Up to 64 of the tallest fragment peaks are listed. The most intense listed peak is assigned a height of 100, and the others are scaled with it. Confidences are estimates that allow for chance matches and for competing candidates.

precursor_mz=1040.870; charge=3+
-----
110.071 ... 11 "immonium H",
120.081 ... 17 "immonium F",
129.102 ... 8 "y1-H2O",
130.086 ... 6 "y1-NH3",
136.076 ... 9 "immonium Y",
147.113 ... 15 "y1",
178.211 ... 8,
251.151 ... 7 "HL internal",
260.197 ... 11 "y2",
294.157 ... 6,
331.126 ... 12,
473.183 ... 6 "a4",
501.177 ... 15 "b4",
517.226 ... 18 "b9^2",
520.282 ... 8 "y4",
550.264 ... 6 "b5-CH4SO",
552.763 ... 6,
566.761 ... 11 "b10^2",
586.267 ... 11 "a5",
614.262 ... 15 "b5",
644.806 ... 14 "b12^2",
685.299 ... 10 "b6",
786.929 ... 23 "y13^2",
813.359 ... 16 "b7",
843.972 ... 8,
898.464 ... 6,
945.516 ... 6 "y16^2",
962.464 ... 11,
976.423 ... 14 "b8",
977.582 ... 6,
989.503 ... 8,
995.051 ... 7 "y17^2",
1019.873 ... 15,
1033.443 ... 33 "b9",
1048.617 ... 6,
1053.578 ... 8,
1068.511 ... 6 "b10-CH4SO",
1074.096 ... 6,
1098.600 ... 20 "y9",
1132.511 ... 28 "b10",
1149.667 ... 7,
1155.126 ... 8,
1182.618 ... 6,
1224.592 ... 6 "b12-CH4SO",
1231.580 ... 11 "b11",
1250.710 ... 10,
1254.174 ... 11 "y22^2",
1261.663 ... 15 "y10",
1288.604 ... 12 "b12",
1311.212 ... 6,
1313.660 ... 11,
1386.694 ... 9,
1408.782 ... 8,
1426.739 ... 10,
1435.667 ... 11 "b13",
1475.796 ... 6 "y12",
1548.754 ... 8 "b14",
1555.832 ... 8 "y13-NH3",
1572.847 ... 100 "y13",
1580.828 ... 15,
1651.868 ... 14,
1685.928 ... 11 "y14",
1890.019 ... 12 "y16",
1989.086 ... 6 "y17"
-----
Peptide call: M(ox)SEHLAQYGVVGFLPTLYPRPIDEMIK (confidence 0.99)
PTMs: oxidation on M1; Matched intensity: 73%; Bonds covered: 17 of 26; Precursor neutral mass: 3119.588 Da

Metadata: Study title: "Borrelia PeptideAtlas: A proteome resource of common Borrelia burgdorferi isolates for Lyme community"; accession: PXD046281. The sample derives from Borreliella burgdorferi.